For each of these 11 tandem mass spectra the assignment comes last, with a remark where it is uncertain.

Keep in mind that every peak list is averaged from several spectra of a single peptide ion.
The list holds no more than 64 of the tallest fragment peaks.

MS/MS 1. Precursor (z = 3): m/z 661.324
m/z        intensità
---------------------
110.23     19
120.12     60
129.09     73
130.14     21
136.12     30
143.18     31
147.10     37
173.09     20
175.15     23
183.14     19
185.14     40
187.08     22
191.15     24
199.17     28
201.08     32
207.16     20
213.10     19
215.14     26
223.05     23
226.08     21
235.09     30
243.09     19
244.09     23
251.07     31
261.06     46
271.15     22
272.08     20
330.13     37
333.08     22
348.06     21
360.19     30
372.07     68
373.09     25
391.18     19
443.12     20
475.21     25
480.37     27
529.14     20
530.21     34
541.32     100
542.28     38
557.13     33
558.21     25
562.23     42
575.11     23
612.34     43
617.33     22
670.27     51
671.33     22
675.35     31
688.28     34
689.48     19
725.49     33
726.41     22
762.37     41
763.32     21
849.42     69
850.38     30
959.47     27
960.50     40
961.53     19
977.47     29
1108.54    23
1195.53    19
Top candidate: ELM[Oxidation]ANLVSMQSSLSDVNK
Match probability: 0.99
Competing matches: none found
Elemental formula: C81H140N22O31S2
Calculated mass: 1980.9496 Da
Assignments: y1-H2O+ at 129.09 | y1+ at 147.10 | a2+ at 215.14 | b2+ at 243.09 | y2-NH3+ at 244.09 | y2+ at 261.06 | y3+ at 360.19 | b4-H2O+ at 443.12 | y4+ at 475.21 | y9-H2O++ at 480.37 | y5+ at 562.23 | b5+ at 575.11 | b6-H2O+ at 670.27 | y6+ at 675.35 | b6+ at 688.28 | b6+ iso1 at 689.48 | y7+ at 762.37 | y7+ iso1 at 763.32 | y8+ at 849.42 | y8+ iso1 at 850.38 | y9-H2O+ at 959.47 | y9+ at 977.47 | y10+ at 1108.54 | y11+ at 1195.53

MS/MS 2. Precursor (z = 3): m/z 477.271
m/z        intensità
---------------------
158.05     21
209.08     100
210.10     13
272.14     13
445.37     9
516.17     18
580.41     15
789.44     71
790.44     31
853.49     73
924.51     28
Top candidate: ALSPHAPLIHVM[Oxidation]K
Match probability: 0.90
Competing matches: none found
Elemental formula: C65H108N18O16S
Calculated mass: 1428.7911 Da
Assignments: b3+ at 272.14 | y7+ at 853.49 | y8+ at 924.51

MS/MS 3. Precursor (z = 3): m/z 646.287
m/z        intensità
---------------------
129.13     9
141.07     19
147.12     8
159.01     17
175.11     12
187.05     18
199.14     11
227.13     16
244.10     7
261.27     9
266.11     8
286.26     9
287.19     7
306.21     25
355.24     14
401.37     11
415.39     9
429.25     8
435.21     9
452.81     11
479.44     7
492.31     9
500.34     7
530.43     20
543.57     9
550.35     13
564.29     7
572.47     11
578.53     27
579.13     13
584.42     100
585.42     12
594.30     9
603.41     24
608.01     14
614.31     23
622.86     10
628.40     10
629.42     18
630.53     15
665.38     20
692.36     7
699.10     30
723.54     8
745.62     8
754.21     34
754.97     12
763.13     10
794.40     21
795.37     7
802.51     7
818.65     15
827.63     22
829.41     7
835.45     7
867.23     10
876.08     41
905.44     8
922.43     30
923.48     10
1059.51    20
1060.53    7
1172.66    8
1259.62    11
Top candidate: ADPEQHSLHQETEEMR
Match probability: 0.99
Competing matches: none found
Elemental formula: C78H121N25O31S
Calculated mass: 1935.8381 Da
Assignments: y1+ at 175.11 | b2+ at 187.05 | b3-H2O+ at 266.11 | y2+ at 306.21 | y3+ at 435.21 | y8++ at 530.43 | y4+ at 564.29 | b10++ at 572.47 | y14+++ at 584.42 | y15+++ at 622.86 | y5+ at 665.38 | y11++ at 699.10 | y12-H2O++ or y12-NH3++ at 754.21 | y12++ at 763.13 | y6+ at 794.40 | y6+ iso1 at 795.37 | y13++ at 827.63 | y14++ at 876.08 | y7-NH3+ at 905.44 | y7+ at 922.43 | y7+ iso1 at 923.48 | y8+ at 1059.51 | y8+ iso1 at 1060.53 | y9+ at 1172.66 | y10+ at 1259.62

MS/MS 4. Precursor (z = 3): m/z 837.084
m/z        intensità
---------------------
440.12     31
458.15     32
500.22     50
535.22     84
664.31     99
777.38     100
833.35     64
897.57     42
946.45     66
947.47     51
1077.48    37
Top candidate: EIAEGIGYLPVC[Carbamidomethyl]TSELLESATEK
Match probability: 0.90
Competing matches: none found
Elemental formula: C109H177N25O40S
Calculated mass: 2508.2305 Da
Assignments: b5+ at 500.22 | y5+ at 535.22 | y6+ at 664.31 | y7+ at 777.38 | b8+ at 833.35 | b9+ at 946.45 | b9+ iso1 at 947.47

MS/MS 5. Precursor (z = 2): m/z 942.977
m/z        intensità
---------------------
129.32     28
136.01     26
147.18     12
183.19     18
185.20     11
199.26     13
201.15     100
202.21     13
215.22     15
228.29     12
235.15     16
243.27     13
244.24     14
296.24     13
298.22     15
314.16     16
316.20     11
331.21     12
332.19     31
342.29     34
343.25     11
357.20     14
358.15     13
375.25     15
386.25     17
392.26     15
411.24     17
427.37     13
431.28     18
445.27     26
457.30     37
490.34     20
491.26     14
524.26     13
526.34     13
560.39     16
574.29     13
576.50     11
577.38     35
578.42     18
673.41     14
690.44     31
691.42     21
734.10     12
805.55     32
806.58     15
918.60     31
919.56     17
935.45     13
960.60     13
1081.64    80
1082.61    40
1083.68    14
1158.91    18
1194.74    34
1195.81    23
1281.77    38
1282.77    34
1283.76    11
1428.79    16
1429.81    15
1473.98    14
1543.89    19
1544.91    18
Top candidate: DLLDFSIYLDISN[Deamidated]EVK
Match probability: 0.99
Competing matches: none found
Elemental formula: C86H133N17O30
Calculated mass: 1883.9404 Da
Assignments: y1+ at 147.18 | a2+ at 201.15 | y2-H2O+ at 228.29 | a3+ at 314.16 | b3+ at 342.29 | y3+ at 375.25 | b4+ at 457.30 | y4+ at 490.34 | y5-NH3+ at 560.39 | y5+ at 577.38 | b6-H2O+ or y6-NH3+ at 673.41 | y6+ at 690.44 | b6+ at 691.42 | y7+ at 805.55 | y7+ iso1 at 806.58 | y8+ at 918.60 | y8+ iso1 at 919.56 | y9+ at 1081.64 | y9+ iso1 at 1082.61 | y10+ at 1194.74 | y10+ iso1 at 1195.81 | y11+ at 1281.77 | y11+ iso1 at 1282.77 | y12+ at 1428.79 | y12+ iso1 at 1429.81 | y13+ at 1543.89 | y13+ iso1 at 1544.91

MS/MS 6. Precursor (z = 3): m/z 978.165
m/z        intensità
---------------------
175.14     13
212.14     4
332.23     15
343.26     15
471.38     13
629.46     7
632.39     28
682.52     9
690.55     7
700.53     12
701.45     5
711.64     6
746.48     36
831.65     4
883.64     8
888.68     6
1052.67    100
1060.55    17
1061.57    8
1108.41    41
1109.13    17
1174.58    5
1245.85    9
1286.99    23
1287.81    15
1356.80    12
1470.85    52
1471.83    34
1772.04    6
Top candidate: ATTSPFLLPPAAASHPSLLAAGDGGDADVGR
Match probability: 0.90
Competing matches: none found
Elemental formula: C128H202N36O43
Calculated mass: 2931.4726 Da
Assignments: y1+ at 175.14 | b4-H2O+ at 343.26 | y6+ at 632.39 | a7+ at 690.55 | b7-H2O+ at 700.53 | b7-H2O+ iso1 at 701.45 | y8+ at 746.48 | b8+ at 831.65 | y19++ at 883.64 | y12+ at 1060.55 | y12+ iso1 at 1061.57 | y24++ at 1108.41 | y27++ at 1286.99 | y15-NH3+ at 1356.80 | y16+ at 1470.85 | y16+ iso1 at 1471.83

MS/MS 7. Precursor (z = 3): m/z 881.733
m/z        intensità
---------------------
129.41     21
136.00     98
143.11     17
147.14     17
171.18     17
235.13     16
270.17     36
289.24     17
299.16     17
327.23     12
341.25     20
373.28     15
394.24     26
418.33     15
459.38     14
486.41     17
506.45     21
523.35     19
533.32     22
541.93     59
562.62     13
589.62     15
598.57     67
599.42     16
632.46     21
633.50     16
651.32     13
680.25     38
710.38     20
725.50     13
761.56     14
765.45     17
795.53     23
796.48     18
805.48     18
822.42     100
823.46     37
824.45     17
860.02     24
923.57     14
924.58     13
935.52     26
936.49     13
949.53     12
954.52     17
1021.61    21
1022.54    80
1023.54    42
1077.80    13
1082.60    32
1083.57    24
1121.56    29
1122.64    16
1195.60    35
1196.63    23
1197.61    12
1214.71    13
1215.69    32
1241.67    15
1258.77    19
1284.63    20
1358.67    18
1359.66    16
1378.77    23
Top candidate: AAM[Oxidation]GHPEPFQ[Deamidated]LYYVSIGNQEC[Carbamidomethyl]SK
Match probability: 0.98
Competing matches: none found
Elemental formula: C116H171N29O38S2
Calculated mass: 2642.1781 Da
Assignments: imm(Y) at 136.00 | b2+ at 143.11 | y1+ at 147.14 | y3+ at 394.24 | y4+ at 523.35 | b11++ at 598.57 | y5+ at 651.32 | b12++ at 680.25 | b7+ at 710.38 | y6+ at 765.45 | y7+ at 822.42 | y7+ iso1 at 823.46 | y8+ at 935.52 | b9+ at 954.52 | y9+ at 1022.54 | y9+ iso1 at 1023.54 | y10+ at 1121.56 | y10+ iso1 at 1122.64 | y11+ at 1284.63

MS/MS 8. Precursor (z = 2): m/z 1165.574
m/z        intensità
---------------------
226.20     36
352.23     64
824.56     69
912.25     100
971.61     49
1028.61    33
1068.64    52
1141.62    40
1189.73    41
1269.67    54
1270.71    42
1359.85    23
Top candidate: DVHSNTGIFGIHTSTDASFVPK
Match probability: 0.60
Competing matches: none found
Assignments: y2-H2O+ at 226.20 | b3+ at 352.23 | b8+ at 824.56 | b9+ at 971.61 | b10+ at 1028.61 | b11+ at 1141.62 | y11+ at 1189.73 | y13+ at 1359.85

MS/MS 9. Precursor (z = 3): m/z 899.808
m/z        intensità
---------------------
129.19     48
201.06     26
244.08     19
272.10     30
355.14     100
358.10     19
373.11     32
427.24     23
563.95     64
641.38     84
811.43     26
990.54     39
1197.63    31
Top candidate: [Acetyl]-AQILLHGTLHATIFEAESLSNPHR
Match probability: 0.60
Competing matches: none found
Assignments: b3+ at 355.14 | b10++ at 563.95 | y18++ at 990.54 | b11+ at 1197.63

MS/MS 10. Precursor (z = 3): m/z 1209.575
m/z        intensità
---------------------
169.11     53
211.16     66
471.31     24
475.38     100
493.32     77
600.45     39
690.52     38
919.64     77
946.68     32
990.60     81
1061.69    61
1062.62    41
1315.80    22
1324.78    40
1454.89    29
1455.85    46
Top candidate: ANNPLYGSSLIDYAHIEQWMDFAATEVDASIGK
Match probability: 0.60
Competing matches: none found
Assignments: b2-NH3+ at 169.11 | y5+ at 475.38 | b5-NH3+ at 493.32 | y9+ at 919.64 | y10+ at 990.60 | y11+ at 1061.69 | y11+ iso1 at 1062.62 | y14+ at 1454.89

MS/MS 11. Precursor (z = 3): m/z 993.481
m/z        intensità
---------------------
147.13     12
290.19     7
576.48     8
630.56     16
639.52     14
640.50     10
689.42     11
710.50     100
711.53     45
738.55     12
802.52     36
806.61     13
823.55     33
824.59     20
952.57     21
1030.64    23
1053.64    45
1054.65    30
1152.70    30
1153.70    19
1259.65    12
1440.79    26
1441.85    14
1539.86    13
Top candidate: AM[Oxidation]RGEAGIVEC[Carbamidomethyl]SYVASEVTELPFFATK
Match probability: 0.90
Competing matches: none found
Elemental formula: C131H204N32O43S2
Calculated mass: 2977.4201 Da
Assignments: y1+ at 147.13 | b12-H2O++ at 630.56 | b12++ at 639.52 | b7+ at 689.42 | y6+ at 710.50 | y6+ iso1 at 711.53 | b8+ at 802.52 | y7+ at 823.55 | y7+ iso1 at 824.59 | y8+ at 952.57 | b10+ at 1030.64 | y9+ at 1053.64 | y9+ iso1 at 1054.65 | y10+ at 1152.70 | y10+ iso1 at 1153.70 | b12-H2O+ at 1259.65 | b13+ at 1440.79 | b13+ iso1 at 1441.85 | b14+ at 1539.86

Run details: The sample derives from Zea mays. Fragmentation = HCD. MS2 resolution: low (0.5 m/z tolerance).